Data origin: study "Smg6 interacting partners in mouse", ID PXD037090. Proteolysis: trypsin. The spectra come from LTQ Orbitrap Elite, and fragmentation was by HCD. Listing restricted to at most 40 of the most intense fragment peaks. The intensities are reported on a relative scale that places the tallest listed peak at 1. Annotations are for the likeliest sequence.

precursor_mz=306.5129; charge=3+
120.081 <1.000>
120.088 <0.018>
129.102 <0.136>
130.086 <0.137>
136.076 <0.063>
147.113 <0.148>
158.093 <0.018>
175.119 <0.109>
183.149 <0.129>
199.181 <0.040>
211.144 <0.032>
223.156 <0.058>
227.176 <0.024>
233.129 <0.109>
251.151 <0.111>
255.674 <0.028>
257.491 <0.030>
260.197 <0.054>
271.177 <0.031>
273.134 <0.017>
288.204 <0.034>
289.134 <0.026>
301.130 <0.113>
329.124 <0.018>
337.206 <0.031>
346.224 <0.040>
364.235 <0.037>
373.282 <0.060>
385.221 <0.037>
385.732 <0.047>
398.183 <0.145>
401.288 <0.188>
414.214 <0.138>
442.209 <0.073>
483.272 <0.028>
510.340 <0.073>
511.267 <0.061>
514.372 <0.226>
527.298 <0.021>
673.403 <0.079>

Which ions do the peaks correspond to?
147.113: y_1+ +K
260.197: y_2+ +I
373.282: y_3+ +L
510.340: y_4+ +H
255.674: y_4++
673.403: y_5+ +Y
337.206: y_5++
385.732: y_6++ +P
257.491: y_6+++
129.102: y_1-H2O+
130.086: y_1-NH3+
199.181: int. LI-CO
223.156: int. HL-CO
227.176: int. LI
251.151: int. HL
273.134: int. YH-CO
301.130: int. YH
364.235: int. HLI
398.183: int. PYH
414.214: int. YHL
511.267: int. PYHL
527.298: int. YHLI
120.081: immonium F
136.076: immonium Y

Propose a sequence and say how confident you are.
FPYHLIK [99%]